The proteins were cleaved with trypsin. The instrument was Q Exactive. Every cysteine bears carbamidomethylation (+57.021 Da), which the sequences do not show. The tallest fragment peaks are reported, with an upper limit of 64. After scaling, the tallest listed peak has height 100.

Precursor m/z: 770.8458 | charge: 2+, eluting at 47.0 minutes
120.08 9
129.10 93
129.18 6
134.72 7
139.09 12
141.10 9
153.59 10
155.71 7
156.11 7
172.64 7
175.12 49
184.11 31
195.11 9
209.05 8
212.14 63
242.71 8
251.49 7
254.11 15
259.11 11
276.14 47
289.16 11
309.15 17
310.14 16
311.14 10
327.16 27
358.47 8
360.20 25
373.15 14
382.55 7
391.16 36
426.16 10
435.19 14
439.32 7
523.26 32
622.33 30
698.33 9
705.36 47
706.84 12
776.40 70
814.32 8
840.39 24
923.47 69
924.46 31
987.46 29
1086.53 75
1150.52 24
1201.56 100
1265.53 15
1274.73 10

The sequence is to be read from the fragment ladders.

The neutral mass of the precursor (m/z 770.8458, 2+) is 1539.677 Da.

In the y series, reading runs from the C-terminus and begins at water plus a proton (19.018):
y1 175.12: +156.10 = R
y2 289.16: +114.04 = N
y3 360.20: +71.04 = A
y4 523.26: +163.06 = Y
y5 622.33: +99.07 = V
y7 840.39: +218.06 = a gap (could be A + M(+15.99), or M + S, in either order)
y8 987.46: +147.07 = F
y9 1150.52: +163.06 = Y
y10 1265.53: +115.01 = D
Beyond the last y ion, up to the whole peptide (MH+): 275.15 = a gap (could be F + K, in either order)

The b-ion series, read from the N-terminus, with a start of 1.007 (one proton):
b2 276.14: +275.13 = a gap (could be F + Q, or K + M(+15.99), in either order)
b3 391.16: +115.02 = D

What the steps support is {275.13}DYF{218.06}VYANR; they leave the rest open.

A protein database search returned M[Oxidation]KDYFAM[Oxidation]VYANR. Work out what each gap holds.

The gap of 275.13 is M[Oxidation]K, calculated 275.130.
The gap of 218.06 is AM[Oxidation], calculated 218.073.
Whole peptide: calculated 1539.685 Da, measured 1539.677.

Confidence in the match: very strong, 99%
Marked peaks:
y1+: 175.12
y2+: 289.16
y3+: 360.20
y4+: 523.26
y5+: 622.33
y7+: 840.39
y8+: 987.46
y9+: 1150.52
y10+: 1265.53
b2+: 276.14
b3+: 391.16
y6-CH4SO+: 705.36
y7-CH4SO+: 776.40
y8-CH4SO+: 923.47
y9-CH4SO+: 1086.53
y10-CH4SO+: 1201.56
b2-CH4SO+: 212.14
b2-NH3+: 259.11
b3-CH4SO+: 327.16
b3-H2O+: 373.15
int DYF: 426.16
Imm-F: 120.08